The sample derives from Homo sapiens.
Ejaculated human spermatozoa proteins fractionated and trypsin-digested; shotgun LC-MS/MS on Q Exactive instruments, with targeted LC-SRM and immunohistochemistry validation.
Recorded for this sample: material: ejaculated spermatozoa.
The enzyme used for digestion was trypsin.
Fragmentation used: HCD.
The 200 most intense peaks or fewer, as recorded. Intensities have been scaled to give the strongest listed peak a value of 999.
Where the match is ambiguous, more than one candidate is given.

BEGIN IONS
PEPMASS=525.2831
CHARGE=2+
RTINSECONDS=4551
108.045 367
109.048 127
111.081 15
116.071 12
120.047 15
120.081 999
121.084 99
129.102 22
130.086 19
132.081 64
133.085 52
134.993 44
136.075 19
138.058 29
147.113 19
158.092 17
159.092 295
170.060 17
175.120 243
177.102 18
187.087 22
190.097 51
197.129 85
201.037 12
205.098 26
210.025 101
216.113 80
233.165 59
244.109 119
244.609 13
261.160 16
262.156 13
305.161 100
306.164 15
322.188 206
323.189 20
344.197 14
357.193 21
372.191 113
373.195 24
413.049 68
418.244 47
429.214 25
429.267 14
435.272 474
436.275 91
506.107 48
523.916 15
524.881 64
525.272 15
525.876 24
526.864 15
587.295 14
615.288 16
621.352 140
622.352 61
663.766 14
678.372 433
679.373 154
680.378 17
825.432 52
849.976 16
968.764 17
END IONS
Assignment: [-17.0265]-QLFGWLFR 99%
Molecular formula: C54H72N12O10
Calculated monoisotopic mass: 1048.5494 Da
Backbone bonds with an ion: 6 of 7
Protein's organism: Homo sapiens
Order taken from the database: Q1-L2
Peak labels:
  175.120 y1 +R
  322.188 y2 +F
  435.272 y3 +L
  621.352 y4 +W
  678.372 y5 +G
  825.432 y6 +F
  372.191 b3 +[-17.0265]-QLF
  429.214 b4 +G
  615.288 b5 +W
  158.092 y1-NH3
  305.161 y2-NH3
  418.244 y3-NH3
  197.129 a2
  344.197 a3
  587.295 a5
  177.102 FG-CO internal
  205.098 FG internal
  216.113 GW-CO internal
  233.165 LF-CO internal
  244.109 GW internal
  261.160 LF internal
  357.193 GWL internal
  120.081 imm(F)
  159.092 imm(W)
  121.084 imm(F) isotope
  306.164 y2-NH3 isotope
  323.189 y2 isotope
  373.195 b3 isotope
  436.275 y3 isotope
  622.352 y4 isotope
  679.373 y5 isotope
  680.378 y5 2nd isotope